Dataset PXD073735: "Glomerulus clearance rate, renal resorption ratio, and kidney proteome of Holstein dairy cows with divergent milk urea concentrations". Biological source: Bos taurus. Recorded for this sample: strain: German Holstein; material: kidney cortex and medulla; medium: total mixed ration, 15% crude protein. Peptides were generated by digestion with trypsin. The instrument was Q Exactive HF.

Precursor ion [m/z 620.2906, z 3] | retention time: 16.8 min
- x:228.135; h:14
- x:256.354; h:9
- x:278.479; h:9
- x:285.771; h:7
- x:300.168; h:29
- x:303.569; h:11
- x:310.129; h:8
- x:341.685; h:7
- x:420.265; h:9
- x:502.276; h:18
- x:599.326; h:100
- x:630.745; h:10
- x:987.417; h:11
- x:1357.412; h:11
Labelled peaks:
- 502.276: y5
- 599.326: y6
- 300.168: y6++
- 341.685: y7-H2O++
- 987.417: b14-H2O
Candidate peptides:
  GSGTGTTGSGGAGGPGTPGAAQR - 60%
Precursor neutral mass: 1857.850 Da